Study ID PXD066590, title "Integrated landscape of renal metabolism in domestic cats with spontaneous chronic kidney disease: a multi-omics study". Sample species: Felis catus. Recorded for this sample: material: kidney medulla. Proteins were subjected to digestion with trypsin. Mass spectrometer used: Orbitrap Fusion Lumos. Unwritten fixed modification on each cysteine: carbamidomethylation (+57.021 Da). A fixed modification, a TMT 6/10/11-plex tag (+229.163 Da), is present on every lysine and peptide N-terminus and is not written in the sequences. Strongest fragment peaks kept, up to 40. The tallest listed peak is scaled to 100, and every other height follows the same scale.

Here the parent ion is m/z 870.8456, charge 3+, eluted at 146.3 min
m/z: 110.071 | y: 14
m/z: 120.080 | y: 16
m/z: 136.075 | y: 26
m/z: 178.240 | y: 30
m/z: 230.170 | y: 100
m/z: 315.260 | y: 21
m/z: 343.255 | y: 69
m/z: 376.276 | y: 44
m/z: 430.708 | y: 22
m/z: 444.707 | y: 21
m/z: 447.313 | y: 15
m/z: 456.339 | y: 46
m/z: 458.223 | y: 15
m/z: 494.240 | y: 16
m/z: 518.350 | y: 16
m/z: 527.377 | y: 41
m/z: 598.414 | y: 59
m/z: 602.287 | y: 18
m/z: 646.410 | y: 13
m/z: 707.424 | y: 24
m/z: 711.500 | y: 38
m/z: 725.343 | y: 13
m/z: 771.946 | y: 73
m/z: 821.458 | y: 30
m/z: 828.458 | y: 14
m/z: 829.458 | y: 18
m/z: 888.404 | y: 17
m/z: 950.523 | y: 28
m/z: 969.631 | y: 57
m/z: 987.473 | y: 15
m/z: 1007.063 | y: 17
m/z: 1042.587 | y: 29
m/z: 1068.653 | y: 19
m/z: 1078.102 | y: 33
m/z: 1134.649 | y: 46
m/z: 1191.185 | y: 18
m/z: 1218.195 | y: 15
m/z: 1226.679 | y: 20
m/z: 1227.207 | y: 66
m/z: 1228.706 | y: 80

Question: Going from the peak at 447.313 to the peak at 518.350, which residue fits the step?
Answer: A residue mass of 71.037, that of alanine (A), matches the observed gap of 71.037.

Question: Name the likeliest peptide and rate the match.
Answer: LLAALLEDEGSSGRPLLQAAK
Confidence: 99%
Close rivals: none close

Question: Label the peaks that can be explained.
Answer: 230.170: tag ion | 315.260: a1 | 343.255: b1 | 376.276: y1 | 447.313: y2 | 456.339: b2 | 518.350: y3 | 527.377: b3 | 598.414: b4 | 646.410: y4 | 707.424: y12++ | 711.500: b5 | 771.946: y13++ | 821.458: b14++ | 829.458: y14++ | 950.523: y16++ | 969.631: y7 | 1007.063: y17++ | 1042.587: y18++ | 1068.653: b8 | 1078.102: y19++ | 1134.649: y20++